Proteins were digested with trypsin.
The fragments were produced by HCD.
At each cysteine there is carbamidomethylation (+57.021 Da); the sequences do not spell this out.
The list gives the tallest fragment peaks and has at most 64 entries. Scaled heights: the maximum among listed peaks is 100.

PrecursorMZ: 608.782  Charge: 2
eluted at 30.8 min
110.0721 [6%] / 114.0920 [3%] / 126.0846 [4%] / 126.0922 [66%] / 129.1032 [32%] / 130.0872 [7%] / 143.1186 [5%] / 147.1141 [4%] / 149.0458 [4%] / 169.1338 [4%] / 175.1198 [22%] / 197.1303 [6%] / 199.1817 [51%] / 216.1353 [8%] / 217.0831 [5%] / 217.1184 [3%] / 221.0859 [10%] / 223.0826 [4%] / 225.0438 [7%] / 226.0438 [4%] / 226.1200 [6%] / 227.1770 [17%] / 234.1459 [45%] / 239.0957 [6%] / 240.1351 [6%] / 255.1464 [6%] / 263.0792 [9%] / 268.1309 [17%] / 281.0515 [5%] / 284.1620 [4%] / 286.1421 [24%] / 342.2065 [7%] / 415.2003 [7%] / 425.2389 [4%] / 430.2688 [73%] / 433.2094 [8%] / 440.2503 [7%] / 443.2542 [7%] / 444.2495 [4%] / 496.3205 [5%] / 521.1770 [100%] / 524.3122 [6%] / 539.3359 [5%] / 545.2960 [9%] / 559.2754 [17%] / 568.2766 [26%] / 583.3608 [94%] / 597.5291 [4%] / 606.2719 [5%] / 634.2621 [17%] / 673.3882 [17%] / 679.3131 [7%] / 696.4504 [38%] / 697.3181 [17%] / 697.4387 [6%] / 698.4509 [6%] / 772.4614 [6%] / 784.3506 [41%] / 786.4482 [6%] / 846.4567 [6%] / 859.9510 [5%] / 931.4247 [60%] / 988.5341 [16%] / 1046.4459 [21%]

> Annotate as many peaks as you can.
| m/z | ion |
|---|---|
| 175.1198 | y1 +R |
| 568.2766 | y4 +TYE |
| 697.3181 | y5 +E |
| 784.3506 | y6 +S |
| 931.4247 | y7 +F |
| 1046.4459 | y8 +D |
| 286.1421 | b2 +[Acetyl]-KD |
| 433.2094 | b3 +F |
| 679.3131 | y5-H2O |
| 268.1309 | b2-H2O |
| 415.2003 | b3-H2O |
| 143.1186 | a1 |

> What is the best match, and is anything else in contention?
[Acetyl]-KDFSETYER
Chance of being right: 98%